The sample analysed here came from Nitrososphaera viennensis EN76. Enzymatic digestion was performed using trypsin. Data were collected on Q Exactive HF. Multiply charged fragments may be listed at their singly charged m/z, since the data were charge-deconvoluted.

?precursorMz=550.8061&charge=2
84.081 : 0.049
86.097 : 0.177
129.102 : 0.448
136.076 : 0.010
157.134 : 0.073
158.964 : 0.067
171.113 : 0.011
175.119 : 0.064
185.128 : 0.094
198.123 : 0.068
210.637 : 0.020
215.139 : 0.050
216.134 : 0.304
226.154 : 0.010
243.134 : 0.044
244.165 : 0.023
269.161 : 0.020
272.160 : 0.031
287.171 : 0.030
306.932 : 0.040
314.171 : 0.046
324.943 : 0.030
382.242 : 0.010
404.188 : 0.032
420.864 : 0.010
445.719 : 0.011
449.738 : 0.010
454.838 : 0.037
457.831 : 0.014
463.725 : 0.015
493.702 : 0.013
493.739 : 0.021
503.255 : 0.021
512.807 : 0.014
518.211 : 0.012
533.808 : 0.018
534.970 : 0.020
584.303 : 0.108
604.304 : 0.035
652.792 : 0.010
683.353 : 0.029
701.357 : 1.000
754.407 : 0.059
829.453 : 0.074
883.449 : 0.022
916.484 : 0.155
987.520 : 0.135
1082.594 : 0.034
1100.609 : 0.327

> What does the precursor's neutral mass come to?
That works out to 1099.598 Da: (m/z − 1.00728) × 2.

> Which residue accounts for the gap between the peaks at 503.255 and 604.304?
The gap amounts to 101.049; the matching residue is threonine (T) at residue mass 101.048.

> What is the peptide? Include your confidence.
IASKPTVGGDR
ID confidence: 99%
Close rivals: -

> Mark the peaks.
701.357 y7 | 1100.609 p | 216.134 SK internal | 86.097 immonium L/I | 916.484 y9 | 987.520 y10 | 185.128 b2 | 829.453 y8 | 157.134 a2 | 198.123 SK-H2O internal | 175.119 y1 | 84.081 immonium K-NH3 | 604.304 y6 | 404.188 y4 | 272.160 b3 | 287.171 ASK internal | 683.353 y7-H2O | 244.165 a3 | 503.255 y5 | 269.161 ASK-H2O internal | 226.154 KP internal | 382.242 b4-H2O | 449.738 y9-H2O++

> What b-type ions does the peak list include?
b2 and b3.

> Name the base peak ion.
At m/z 701.357 the ion is y7, which denotes the last 7 residues (PTVGGDR), charge 1+.

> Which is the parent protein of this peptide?
dolichyl-phosphooligosaccharide-protein glycotransferase (NVIE_025270, A0A060HUN4), residues 889 to 899.

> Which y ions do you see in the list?
y1, y4, y5, y6, y7, y8, y9 and y10.